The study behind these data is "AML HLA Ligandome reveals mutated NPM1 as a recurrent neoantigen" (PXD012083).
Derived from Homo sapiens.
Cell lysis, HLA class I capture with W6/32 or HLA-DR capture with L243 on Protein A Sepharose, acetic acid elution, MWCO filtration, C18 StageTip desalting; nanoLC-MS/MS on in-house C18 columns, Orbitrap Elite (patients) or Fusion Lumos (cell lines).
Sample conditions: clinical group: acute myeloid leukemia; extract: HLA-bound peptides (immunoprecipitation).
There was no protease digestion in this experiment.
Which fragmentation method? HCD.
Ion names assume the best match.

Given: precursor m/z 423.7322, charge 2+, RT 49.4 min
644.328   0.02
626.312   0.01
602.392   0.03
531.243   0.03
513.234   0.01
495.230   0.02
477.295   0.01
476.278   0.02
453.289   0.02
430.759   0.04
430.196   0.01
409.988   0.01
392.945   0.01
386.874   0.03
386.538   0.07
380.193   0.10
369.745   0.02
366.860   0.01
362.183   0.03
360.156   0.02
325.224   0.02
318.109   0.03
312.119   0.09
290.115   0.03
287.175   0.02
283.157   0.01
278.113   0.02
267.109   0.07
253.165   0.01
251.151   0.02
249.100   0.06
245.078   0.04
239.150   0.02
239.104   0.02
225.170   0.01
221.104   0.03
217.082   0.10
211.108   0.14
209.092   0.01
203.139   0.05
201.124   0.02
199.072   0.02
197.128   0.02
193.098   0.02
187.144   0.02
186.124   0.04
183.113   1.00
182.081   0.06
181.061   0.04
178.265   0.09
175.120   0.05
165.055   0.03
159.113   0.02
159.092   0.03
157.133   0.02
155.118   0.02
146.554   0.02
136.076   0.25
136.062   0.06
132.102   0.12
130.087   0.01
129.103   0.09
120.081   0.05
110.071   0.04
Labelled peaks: 132.10 (y1 +I) | 203.14 (y2 +A) | 602.39 (y6) | 245.08 (b2 +DE) | 430.20 (b4 +GK) | 531.24 (b5 +T) | 644.33 (b6 +I) | 513.23 (b5-H2O) | 626.31 (b6-H2O) | 217.08 (a2)
Best hit: DEGKTIAI (prob. 85%); LSNDTIAI (prob. 5%)
Modified residues: none; Formula: C36H63N9O14; Error: +0.5 ppm; Share of listed intensity explained: 12%; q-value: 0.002